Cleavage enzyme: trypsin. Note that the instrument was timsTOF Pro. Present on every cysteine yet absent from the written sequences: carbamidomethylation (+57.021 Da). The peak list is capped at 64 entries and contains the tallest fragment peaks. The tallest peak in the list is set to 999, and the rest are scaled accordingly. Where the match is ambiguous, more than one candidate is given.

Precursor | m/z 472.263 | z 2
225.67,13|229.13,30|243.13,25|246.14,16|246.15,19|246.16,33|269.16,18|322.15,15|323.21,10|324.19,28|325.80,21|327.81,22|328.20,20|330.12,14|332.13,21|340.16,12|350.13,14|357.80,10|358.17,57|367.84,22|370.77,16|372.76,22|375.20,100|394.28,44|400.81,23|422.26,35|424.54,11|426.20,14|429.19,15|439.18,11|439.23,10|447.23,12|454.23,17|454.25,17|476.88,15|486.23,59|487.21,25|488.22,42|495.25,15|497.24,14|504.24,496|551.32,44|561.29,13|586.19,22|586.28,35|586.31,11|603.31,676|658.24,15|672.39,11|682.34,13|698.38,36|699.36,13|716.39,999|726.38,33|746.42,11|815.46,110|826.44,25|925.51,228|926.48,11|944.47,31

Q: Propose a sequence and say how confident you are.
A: QVLVEEAR
Assignment confidence: 99%
Runners-up: none

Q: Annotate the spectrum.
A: 229.13 (y2-NH3), 323.21 (b3-H2O), 324.19 (b3-NH3), 358.17 (y3-NH3), 375.20 (y3), 429.19 (int VEEA), 486.23 (y4-H2O), 487.21 (y4-NH3), 504.24 (y4), 551.32 (b5-H2O), 586.28 (y5-NH3), 603.31 (y5), 698.38 (b6), 699.36 (y6-NH3), 716.39 (y6), 815.46 (y7)

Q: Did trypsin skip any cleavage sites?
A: No missed cleavages.

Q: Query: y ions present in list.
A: y3, y4, y5, y6 and y7.

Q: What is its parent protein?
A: small monomeric GTPase (RALB, F6PWS3), residues 351 to 358.

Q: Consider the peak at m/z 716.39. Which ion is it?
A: m/z 716.39: y6, the last 6 residues (LVEEAR), charge 1+.